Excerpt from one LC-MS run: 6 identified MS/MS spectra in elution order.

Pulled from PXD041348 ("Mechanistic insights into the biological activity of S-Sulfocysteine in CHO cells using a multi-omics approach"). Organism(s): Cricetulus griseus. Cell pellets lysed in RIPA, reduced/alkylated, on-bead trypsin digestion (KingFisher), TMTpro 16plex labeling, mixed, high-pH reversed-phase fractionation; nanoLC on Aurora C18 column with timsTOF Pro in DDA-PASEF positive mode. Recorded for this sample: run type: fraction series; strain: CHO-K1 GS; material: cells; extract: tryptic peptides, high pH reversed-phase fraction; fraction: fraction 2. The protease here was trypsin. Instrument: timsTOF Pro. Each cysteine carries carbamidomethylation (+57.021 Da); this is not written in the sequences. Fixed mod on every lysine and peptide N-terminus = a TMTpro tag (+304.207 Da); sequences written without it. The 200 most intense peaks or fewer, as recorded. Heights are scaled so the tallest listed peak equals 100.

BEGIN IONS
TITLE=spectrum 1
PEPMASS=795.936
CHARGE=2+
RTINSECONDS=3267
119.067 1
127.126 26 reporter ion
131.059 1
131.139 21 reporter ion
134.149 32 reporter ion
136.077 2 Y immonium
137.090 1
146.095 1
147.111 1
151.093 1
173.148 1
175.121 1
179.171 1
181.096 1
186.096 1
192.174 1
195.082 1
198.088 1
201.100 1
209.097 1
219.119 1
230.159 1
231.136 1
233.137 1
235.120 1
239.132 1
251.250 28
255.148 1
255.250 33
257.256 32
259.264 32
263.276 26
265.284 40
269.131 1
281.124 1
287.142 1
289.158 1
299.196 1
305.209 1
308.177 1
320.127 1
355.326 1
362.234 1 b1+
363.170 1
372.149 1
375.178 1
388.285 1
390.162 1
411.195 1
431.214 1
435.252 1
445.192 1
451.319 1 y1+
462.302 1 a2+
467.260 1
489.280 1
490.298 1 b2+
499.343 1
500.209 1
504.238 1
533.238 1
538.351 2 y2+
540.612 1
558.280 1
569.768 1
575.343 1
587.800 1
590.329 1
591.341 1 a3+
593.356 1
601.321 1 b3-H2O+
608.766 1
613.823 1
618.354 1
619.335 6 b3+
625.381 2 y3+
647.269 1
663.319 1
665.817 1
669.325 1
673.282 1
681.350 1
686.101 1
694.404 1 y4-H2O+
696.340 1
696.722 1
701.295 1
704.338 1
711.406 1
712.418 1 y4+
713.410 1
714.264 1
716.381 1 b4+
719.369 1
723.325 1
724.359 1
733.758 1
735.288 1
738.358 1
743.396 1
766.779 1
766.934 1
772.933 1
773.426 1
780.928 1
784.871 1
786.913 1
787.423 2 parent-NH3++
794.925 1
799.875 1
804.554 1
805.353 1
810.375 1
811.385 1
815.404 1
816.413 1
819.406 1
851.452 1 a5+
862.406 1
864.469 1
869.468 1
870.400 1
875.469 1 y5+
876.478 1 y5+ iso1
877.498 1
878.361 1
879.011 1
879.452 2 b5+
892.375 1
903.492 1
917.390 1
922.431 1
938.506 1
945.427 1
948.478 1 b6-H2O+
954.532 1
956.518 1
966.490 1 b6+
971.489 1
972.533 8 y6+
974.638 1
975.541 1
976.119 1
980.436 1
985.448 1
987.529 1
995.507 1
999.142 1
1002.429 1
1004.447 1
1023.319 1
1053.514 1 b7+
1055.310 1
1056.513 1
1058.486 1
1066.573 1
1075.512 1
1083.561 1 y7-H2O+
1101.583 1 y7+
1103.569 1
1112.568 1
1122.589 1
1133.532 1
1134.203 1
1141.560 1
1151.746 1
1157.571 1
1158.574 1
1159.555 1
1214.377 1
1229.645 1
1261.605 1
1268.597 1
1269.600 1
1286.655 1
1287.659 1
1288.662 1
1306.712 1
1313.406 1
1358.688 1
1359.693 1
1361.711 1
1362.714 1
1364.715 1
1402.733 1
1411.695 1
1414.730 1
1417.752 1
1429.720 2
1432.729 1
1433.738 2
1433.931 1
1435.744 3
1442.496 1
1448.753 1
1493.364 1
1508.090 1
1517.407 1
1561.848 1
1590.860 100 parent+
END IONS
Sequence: GQEPYSSSK (0.90)
Bond coverage: 8 of 8

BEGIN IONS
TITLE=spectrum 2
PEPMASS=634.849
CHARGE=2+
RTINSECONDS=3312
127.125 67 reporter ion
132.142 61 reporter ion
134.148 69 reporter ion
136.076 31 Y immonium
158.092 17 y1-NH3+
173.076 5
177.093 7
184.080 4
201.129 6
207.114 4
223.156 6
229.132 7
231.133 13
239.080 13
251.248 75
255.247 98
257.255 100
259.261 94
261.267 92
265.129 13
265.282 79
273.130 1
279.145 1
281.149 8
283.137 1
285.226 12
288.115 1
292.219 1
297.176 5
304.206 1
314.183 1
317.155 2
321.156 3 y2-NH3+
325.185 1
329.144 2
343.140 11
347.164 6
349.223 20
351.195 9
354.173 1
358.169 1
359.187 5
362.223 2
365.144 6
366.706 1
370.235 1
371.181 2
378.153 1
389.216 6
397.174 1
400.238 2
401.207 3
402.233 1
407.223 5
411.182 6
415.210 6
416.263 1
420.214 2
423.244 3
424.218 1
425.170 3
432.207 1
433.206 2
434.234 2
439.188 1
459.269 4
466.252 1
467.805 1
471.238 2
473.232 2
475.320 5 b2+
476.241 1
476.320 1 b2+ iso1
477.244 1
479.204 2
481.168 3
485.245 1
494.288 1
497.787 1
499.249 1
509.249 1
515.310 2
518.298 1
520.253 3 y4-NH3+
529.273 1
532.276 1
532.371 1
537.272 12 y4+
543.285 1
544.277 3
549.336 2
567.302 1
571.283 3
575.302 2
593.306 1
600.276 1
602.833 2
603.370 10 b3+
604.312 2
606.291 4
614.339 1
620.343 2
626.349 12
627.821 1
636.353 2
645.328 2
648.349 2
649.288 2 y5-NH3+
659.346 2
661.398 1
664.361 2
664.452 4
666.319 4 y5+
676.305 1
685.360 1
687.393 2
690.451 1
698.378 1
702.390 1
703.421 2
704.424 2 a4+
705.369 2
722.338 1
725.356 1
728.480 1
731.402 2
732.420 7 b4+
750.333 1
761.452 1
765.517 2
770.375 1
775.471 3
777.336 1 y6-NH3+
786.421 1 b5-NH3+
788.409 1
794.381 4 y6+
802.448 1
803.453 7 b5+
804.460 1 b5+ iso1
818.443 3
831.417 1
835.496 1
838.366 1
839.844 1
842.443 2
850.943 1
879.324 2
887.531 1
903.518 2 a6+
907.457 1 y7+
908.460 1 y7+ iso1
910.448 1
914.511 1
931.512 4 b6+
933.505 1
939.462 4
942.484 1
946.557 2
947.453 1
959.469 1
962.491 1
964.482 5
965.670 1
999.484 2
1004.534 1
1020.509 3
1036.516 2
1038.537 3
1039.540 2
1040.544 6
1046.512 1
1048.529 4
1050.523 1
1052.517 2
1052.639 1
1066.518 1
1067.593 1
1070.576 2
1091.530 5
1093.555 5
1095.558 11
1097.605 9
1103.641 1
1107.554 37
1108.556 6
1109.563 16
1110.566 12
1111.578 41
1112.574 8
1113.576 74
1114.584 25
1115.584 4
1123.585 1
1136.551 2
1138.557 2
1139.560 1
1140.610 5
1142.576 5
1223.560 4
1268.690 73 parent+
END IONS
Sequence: GLQEAQYR (0.90)
Bond coverage: 6 of 7

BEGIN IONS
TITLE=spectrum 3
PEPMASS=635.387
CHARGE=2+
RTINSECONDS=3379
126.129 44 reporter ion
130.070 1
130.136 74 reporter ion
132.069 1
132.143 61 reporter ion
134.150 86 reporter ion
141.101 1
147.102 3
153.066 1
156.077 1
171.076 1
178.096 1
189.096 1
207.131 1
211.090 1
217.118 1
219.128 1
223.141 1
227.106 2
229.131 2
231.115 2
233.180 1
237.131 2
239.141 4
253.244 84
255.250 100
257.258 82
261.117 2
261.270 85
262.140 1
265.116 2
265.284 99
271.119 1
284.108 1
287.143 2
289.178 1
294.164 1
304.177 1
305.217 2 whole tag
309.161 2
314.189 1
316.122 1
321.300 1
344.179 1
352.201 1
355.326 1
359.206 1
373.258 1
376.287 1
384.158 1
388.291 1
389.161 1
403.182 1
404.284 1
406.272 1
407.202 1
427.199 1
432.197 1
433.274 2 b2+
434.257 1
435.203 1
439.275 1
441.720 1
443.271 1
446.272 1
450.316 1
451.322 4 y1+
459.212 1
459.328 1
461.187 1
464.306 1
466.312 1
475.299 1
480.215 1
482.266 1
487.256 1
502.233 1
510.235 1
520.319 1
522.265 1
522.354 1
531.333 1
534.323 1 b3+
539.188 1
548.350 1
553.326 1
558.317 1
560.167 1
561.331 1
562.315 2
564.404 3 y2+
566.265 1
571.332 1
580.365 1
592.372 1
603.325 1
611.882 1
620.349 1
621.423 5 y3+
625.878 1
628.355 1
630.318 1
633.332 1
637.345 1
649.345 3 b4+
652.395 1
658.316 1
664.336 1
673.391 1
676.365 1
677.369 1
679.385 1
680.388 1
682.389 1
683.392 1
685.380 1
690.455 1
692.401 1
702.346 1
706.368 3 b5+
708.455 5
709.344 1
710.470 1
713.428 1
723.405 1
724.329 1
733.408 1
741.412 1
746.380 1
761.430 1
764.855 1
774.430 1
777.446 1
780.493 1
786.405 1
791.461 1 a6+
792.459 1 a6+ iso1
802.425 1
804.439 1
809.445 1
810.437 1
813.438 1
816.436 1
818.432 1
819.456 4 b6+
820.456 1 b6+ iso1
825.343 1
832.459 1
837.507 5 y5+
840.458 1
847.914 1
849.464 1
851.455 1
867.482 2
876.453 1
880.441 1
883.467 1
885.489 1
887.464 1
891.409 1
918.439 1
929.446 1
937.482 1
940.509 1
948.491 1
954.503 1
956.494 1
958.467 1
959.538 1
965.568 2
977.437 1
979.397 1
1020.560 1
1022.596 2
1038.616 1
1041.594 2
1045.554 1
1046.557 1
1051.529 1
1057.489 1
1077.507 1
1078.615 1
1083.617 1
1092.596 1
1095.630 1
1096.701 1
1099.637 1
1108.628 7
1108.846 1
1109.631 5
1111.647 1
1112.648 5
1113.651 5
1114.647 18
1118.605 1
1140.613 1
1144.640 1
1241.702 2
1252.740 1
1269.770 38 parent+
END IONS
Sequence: GATDGIK (0.90)
Bond coverage: 5 of 6

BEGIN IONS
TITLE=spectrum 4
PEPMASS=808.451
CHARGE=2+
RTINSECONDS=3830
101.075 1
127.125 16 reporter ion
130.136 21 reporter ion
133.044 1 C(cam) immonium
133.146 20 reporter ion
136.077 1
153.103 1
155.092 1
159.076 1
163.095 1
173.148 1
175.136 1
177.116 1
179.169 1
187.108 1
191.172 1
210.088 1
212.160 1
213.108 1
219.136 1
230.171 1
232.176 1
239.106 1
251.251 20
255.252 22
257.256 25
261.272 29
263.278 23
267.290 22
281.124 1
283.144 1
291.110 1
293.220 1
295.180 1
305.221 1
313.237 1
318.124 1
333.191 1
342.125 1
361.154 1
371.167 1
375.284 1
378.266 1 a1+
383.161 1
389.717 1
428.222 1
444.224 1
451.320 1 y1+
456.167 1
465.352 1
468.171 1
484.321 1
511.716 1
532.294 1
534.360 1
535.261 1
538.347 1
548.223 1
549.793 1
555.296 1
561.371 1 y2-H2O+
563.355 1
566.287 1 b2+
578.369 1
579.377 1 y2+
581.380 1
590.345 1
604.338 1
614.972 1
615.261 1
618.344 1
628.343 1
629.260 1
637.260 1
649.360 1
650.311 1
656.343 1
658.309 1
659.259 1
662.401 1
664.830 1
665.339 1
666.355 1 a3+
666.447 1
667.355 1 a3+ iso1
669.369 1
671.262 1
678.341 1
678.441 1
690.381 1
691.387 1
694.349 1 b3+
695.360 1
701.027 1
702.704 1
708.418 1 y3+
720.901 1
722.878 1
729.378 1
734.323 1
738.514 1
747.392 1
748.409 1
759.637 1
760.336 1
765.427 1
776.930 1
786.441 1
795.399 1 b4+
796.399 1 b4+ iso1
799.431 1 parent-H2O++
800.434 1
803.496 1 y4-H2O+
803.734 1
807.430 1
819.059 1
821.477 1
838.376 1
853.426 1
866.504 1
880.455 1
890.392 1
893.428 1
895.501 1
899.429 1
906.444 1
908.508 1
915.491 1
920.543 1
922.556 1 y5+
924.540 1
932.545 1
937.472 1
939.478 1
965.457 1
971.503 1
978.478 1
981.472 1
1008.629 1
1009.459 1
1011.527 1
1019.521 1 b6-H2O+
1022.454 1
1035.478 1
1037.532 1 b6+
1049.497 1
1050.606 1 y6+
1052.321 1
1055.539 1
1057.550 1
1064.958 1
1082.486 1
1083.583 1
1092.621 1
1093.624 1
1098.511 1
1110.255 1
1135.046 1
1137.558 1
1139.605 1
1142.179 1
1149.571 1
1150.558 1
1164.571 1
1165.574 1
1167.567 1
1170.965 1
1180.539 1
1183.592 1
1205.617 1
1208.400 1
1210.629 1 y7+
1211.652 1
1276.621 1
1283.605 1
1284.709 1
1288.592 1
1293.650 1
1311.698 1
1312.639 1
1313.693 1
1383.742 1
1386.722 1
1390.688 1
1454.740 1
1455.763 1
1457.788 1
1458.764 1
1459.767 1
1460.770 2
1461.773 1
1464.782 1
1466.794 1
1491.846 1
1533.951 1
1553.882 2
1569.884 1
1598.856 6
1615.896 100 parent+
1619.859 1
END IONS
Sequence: TCQTLEQK (0.90)
Bond coverage: 7 of 7

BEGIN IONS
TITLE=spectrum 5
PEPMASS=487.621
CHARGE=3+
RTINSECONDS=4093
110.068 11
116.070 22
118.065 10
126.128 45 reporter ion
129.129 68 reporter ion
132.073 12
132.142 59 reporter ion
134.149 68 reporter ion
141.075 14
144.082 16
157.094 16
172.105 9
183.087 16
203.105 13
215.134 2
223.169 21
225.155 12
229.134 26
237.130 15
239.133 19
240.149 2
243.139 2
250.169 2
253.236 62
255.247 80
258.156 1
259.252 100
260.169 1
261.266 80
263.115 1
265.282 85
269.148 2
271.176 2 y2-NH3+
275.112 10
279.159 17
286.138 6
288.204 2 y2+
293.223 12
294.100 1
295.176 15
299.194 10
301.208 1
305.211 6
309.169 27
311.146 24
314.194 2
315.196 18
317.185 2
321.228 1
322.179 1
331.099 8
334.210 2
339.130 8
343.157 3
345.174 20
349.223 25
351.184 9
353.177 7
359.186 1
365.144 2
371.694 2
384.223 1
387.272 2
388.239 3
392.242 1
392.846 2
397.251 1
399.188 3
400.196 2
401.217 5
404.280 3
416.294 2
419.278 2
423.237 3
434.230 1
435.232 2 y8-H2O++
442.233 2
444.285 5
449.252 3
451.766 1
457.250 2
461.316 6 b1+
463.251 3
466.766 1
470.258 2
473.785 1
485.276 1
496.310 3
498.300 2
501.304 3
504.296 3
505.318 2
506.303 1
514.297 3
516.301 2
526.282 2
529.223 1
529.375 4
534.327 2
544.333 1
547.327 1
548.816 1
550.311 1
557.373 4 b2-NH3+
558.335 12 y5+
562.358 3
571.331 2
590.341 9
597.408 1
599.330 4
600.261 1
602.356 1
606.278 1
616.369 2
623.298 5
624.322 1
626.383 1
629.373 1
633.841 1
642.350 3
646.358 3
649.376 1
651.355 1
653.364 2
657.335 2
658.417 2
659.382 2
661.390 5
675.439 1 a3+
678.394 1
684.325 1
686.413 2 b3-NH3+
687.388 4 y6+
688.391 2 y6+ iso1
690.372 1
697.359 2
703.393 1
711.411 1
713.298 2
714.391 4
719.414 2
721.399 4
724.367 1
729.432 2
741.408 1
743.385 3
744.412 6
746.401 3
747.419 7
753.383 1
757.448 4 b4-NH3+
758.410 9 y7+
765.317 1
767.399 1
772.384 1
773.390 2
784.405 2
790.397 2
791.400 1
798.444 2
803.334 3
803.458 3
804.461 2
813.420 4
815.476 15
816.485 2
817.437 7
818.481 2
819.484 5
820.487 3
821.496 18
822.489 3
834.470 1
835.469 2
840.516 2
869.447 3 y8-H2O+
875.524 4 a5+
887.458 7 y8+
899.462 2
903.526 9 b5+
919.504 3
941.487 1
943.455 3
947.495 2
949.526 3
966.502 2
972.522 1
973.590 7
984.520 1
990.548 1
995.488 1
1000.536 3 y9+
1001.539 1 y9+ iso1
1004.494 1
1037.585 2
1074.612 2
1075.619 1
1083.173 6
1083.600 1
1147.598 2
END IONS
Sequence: RLEAEAQALR (0.90)
Bond coverage: 6 of 9

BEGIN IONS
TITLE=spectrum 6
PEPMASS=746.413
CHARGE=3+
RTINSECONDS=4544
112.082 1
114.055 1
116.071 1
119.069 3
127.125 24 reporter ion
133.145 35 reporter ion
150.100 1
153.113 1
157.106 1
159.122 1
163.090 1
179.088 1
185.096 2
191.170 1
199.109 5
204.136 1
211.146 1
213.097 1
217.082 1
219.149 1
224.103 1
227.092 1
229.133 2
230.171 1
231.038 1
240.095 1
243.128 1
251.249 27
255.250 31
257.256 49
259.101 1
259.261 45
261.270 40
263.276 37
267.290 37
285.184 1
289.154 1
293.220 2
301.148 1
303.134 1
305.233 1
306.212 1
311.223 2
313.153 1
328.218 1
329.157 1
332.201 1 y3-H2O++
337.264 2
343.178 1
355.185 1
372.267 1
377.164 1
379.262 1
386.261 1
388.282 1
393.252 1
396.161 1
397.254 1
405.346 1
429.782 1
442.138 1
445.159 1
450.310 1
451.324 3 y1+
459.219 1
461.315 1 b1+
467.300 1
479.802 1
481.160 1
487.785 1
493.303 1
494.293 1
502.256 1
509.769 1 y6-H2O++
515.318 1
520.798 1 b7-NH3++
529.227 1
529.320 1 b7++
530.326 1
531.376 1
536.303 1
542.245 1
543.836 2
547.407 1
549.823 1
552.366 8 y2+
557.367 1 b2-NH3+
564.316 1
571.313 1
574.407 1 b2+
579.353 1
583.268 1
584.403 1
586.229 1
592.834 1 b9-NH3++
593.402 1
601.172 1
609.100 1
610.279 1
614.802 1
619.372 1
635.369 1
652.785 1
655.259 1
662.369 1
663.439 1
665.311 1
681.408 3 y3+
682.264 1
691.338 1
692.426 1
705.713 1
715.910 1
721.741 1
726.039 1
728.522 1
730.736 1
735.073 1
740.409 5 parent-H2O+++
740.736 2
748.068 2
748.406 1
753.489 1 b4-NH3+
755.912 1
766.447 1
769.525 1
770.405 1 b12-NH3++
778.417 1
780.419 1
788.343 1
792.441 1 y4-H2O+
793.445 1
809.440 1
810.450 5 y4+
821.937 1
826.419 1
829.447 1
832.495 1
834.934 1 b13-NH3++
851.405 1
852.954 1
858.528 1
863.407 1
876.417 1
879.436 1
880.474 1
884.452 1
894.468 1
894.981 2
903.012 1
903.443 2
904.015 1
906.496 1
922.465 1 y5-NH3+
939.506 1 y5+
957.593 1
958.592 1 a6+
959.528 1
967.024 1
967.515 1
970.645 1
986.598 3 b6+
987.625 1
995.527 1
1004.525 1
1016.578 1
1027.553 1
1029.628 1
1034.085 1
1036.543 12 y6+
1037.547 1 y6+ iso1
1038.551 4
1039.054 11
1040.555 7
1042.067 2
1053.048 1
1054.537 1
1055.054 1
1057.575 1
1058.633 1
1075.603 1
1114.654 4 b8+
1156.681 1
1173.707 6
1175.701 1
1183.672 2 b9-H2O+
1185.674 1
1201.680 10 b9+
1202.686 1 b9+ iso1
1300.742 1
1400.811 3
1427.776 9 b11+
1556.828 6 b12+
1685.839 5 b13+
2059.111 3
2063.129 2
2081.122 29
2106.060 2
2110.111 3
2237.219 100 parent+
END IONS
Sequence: RLPVSEAGSPEEETK (0.90)
Bond coverage: 11 of 14